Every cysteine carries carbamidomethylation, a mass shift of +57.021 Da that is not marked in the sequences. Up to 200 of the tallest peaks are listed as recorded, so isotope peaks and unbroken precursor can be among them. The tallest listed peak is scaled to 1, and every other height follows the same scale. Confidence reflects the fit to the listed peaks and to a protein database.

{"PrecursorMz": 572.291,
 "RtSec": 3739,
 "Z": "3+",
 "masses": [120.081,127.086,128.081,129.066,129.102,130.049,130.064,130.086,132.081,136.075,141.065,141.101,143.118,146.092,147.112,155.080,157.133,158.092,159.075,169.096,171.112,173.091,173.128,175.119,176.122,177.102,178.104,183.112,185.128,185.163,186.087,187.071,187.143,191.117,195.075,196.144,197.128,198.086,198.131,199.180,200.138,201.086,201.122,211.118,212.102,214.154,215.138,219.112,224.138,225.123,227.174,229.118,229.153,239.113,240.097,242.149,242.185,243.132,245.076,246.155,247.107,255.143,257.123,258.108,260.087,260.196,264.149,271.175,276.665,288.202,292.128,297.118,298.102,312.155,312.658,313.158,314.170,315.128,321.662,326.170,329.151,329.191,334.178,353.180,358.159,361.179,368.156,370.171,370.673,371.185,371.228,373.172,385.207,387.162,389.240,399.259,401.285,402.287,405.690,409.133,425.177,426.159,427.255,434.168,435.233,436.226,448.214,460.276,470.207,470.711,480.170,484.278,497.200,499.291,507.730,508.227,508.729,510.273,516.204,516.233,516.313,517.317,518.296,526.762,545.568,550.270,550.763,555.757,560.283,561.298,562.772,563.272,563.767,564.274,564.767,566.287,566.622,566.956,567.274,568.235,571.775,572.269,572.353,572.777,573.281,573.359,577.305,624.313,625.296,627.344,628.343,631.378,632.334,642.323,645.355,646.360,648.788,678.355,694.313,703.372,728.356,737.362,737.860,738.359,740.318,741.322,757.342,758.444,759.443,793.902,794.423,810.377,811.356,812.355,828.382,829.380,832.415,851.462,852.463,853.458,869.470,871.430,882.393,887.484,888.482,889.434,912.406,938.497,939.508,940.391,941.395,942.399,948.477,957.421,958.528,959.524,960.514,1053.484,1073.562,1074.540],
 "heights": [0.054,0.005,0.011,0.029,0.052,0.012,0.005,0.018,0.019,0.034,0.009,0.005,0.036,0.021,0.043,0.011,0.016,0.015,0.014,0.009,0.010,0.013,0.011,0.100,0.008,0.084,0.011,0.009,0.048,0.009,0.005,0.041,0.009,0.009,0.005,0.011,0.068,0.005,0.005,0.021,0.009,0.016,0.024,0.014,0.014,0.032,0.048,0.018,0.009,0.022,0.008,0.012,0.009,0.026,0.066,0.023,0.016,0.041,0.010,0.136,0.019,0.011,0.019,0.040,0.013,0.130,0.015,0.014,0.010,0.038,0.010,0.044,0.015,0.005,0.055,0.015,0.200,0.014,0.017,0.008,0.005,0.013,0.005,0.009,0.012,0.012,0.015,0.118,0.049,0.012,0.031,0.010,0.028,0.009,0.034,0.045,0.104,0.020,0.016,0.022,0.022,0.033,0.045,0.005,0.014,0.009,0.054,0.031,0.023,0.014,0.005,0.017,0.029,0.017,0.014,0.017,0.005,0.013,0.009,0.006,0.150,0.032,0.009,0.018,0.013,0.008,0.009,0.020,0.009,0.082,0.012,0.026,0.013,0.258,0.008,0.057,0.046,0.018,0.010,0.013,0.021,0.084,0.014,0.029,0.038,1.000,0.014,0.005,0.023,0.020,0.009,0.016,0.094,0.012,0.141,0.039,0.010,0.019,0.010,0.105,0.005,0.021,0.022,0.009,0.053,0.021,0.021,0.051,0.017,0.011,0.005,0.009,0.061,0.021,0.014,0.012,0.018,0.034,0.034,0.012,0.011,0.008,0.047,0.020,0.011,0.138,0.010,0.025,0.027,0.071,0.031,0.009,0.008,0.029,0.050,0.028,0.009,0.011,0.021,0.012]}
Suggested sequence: QLERDN[Deamidated]AELEN[Deamidated]LIR
Posterior probability: 95%
Modified residues: deamidation on N6 and deamidation on N11; Monoisotopic mass: 1713.8533 Da; Intensity explained: 33%; Residues the ladder does not order: E3-R4
What each peak is:
- y1-NH3, 158.09
- y1, 175.12
- y1+i, 176.12
- a2, 214.15
- b2-H2O, 224.14
- b2-NH3, 225.12
- b2, 242.15
- b4-H2O^2, 255.14
- b4^2, 264.15
- y2-NH3, 271.18
- y2, 288.20
- b5-H2O^2, 312.66
- b5-H2O^2+i, 313.16
- int AEL, 314.17
- b5^2, 321.66
- b3-H2O, 353.18
- int LEN[Deamidated], 358.16
- b6-H2O^2, 370.17
- b6-H2O^2+i, 370.67
- int RDN[Deamidated], 387.16
- y3, 401.29
- y3+i, 402.29
- b7-H2O^2, 405.69
- y7-H2O^2, 435.23
- b8-H2O^2, 470.21
- b8-H2O^2+i, 470.71
- y4-NH3, 499.29
- int ERDN[Deamidated], 516.20
- y4, 516.31
- y4+i, 517.32
- p-H2O^3, 566.29
- p-H2O^3+i, 566.62
- p-H2O^3+2i, 566.96
- b5-H2O, 624.31
- b5-NH3, 625.30
- y5-H2O, 627.34
- y5-H2O+i, 628.34
- b5, 642.32
- y5, 645.36
- y5+i, 646.36
- b11-H2O^2, 648.79
- y12-H2O^2, 728.36
- y12^2, 737.36
- y12^2+i, 737.86
- y12^2+2i, 738.36
- b6-NH3, 740.32
- b6-NH3+i, 741.32
- b6, 757.34
- y6, 758.44
- y6+i, 759.44
- y13^2, 793.90
- b7-H2O, 810.38
- b7-NH3, 811.36
- b7-NH3+i, 812.36
- b7, 828.38
- b7+i, 829.38
- y7-H2O, 869.47
- y7, 887.48
- y7+i, 888.48
- b8-NH3, 940.39
- b8-NH3+i, 941.40
- b8-NH3+2i, 942.40
- b8, 957.42
- y8, 958.53
- y8+i, 959.52
- b9-NH3, 1053.48

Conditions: Derived from Homo sapiens. Digested with trypsin. The spectra come from Q Exactive, and fragmentation was by HCD.